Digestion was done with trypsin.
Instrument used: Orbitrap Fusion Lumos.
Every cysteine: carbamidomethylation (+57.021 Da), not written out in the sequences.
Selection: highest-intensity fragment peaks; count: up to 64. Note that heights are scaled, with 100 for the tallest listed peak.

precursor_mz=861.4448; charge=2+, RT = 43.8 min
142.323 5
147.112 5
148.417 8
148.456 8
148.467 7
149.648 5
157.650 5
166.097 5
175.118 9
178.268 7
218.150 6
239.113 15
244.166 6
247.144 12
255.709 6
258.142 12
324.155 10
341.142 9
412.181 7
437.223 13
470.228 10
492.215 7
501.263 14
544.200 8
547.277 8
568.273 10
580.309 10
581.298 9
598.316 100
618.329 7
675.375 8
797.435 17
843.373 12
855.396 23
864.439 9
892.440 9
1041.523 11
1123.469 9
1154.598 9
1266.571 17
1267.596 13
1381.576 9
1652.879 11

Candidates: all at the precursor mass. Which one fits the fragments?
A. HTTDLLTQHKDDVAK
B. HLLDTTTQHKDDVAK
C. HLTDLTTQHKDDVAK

Answer: A, HTTDLLTQHKDDVAK. The b and y ions that match come to 8 for A, 6 for B and 6 for C.

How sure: 0.99
Marked peaks:
mz,ion
147.11,y1
218.15,y2
547.28,y5
675.38,y6
1041.52,y9
1154.60,y10
239.11,b2
568.27,b5
892.44,b8-18